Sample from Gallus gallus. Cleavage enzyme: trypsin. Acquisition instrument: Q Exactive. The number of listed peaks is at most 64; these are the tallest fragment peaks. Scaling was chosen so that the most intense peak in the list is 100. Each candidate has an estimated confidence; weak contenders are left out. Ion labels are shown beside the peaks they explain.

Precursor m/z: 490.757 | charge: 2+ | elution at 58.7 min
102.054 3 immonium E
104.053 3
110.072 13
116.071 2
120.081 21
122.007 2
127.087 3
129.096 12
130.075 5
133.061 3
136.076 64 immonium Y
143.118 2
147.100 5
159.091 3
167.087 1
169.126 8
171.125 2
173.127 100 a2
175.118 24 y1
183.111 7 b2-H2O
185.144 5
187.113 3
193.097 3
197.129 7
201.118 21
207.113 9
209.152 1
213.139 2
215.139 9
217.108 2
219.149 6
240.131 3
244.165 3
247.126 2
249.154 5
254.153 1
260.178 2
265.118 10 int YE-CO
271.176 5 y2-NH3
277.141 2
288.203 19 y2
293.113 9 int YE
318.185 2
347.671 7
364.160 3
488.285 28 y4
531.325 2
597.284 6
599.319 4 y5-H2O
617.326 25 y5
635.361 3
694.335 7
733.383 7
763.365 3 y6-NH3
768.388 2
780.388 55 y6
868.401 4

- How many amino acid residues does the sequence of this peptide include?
  8 amino acid residues.

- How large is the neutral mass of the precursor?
  It is 979.499 Da, since (m/z − 1.00728) × 2 gives that value.

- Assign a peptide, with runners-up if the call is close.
  SLYEAELR
Probability correct: 98%
Also possible: none close

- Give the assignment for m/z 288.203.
  That's y2 at m/z 288.203, in other words the last 2 residues (LR), charge 1+.